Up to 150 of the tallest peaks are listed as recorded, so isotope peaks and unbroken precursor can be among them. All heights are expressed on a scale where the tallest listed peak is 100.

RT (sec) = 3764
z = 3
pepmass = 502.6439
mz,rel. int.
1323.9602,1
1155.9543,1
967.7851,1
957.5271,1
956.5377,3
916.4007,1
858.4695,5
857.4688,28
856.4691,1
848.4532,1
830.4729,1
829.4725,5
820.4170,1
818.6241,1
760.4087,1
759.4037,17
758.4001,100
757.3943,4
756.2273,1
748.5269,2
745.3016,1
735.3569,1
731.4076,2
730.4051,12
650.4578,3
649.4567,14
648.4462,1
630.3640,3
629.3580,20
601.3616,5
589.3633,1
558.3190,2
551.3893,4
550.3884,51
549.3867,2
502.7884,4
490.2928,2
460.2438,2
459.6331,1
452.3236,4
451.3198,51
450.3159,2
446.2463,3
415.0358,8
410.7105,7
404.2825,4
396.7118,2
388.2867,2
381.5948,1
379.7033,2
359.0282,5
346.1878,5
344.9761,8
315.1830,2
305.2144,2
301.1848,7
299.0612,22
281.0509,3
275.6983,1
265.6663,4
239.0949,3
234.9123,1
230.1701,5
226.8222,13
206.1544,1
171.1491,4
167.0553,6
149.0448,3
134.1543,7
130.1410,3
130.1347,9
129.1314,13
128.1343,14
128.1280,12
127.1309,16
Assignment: (tmtpro)-VD(-h2o)GAEVVVK(tmtpro), 0.85
PTMs: a TMTpro tag on the N-terminus, dehydration on D2 and a TMTpro tag on K9
Precursor mass error: -0.8 ppm
Matched intensity: 74%
Backbone bonds with an ion: 7 of 8
Stretches of unproven order: D2-G3
Peak identities: reporter = 127.1309, reporter = 128.1280, reporter = 128.1343, reporter = 129.1314, reporter = 130.1347, reporter = 130.1410, reporter = 134.1543, y2^2 = 275.6983, intact tag = 305.2144, b1 = 404.2825, y1 = 451.3198, y1 isotope = 452.3236, y2 = 550.3884, y2 isotope = 551.3893, b3 = 558.3190, a4 = 601.3616, b4 = 629.3580, b4 isotope = 630.3640, y3 = 649.4567, y3 isotope = 650.4578, a5 = 730.4051, a5 isotope = 731.4076, y4 = 748.5269, b5 = 758.4001, b5 isotope = 759.4037, b5 2nd isotope = 760.4087, a6 = 829.4725, a6 isotope = 830.4729, b6 = 857.4688, b6 isotope = 858.4695, b7 = 956.5377

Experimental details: The proteins were cleaved with trypsin. Recorded on Orbitrap Fusion Lumos.